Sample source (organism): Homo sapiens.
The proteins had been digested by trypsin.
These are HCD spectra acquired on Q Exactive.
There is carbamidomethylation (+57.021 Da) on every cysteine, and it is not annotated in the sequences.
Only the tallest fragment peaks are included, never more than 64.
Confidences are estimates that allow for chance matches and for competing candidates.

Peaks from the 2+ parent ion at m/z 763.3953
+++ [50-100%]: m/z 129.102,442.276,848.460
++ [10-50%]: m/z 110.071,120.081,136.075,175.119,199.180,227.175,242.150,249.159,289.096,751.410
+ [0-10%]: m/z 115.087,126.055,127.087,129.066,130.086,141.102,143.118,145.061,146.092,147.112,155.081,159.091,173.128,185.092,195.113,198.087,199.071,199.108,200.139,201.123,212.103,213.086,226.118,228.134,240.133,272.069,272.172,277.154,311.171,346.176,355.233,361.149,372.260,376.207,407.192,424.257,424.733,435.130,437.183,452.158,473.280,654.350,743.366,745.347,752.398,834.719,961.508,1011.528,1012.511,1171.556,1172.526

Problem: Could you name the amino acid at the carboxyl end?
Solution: That is arginine (R).

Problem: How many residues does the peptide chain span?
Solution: 13 residues in total.

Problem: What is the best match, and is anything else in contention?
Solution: LLQCYPPPDPAVR
Conf.: very strong

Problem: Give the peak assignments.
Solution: 175.119 [y1], 442.276 [y4], 654.350 [y6], 751.410 [y7], 376.207 [y7²⁺], 848.460 [y8], 424.733 [y8²⁺], 1011.528 [y9], 1171.556 [y10], 227.175 [b2], 355.233 [b3], 199.180 [a2], 185.092 [internal-PD-CO], 195.113 [internal-PP], 213.086 [internal-PD], 242.150 [internal-LQ], 289.096 [internal-QC], 407.192 [internal-PPPD], 452.158 [internal-QCY], 136.075 [immonium Y]

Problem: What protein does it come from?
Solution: AP-2 complex subunit alpha-2 (AP2A2, O94973), residues 264 to 276.

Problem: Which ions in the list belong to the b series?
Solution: b2 and b3.

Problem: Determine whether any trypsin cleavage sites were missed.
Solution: Zero.